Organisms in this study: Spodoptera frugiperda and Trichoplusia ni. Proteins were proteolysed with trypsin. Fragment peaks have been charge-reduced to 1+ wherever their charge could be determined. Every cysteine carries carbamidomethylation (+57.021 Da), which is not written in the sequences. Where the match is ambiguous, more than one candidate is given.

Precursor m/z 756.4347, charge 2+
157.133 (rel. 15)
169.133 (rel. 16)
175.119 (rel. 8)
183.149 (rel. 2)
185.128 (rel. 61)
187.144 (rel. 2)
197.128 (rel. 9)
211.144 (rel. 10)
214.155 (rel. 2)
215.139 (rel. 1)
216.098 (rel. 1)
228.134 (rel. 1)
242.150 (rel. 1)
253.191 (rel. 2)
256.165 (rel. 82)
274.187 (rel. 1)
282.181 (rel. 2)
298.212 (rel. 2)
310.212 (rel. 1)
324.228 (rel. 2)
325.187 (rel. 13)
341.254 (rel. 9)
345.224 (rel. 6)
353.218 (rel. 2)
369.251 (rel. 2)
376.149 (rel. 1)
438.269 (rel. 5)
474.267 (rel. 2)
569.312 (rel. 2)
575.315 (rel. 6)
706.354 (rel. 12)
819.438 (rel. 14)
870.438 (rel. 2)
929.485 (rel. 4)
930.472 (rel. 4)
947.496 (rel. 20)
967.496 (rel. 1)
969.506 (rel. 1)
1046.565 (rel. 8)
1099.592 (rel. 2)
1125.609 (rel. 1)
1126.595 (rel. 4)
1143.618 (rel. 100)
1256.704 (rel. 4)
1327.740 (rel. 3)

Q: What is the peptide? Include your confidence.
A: LAALPVQLMTEAVR, probability 0.99

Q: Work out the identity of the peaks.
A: 1143.62 (y_10+), 256.17 (b_3+), 185.13 (b_2+), 947.50 (y_8+), 169.13 (internal PV-CO), 157.13 (a_2+), 819.44 (y_7+), 325.19 (internal PVQ), 706.35 (y_6+), 211.14 (internal LP), 341.25 (a_4+), 197.13 (internal PV), 1046.57 (y_9+), 175.12 (y_1+), 575.32 (y_5+), 345.22 (y_3+), 438.27 (internal LPVQ), 1256.70 (y_11+), 929.49 (y_8-H2O+), 1126.60 (y_10-NH3+), 930.47 (y_8-NH3+), 1327.74 (y_12+), 474.27 (y_4+), 369.25 (b_4+), 569.31 (internal PVQLM), 353.22 (internal AALP), 214.16 (internal QL-CO), 282.18 (internal ALP), 183.15 (internal LP-CO), 228.13 (internal VQ), 274.19 (y_2+), 242.15 (internal QL), 310.21 (internal LPV), 1125.61 (y_10-H2O+)

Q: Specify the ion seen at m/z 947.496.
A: The annotation at m/z 947.496 is y_8+, which stands for the last 8 residues (QLMTEAVR), charge 1+.

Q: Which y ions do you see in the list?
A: y1, y2, y3, y4, y5, y6, y7, y8, y9, y10, y11 and y12.

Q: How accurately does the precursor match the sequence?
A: The m/z calculates to 756.4343, so the error is +0.5 ppm.

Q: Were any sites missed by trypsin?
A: Missed cleavages: none.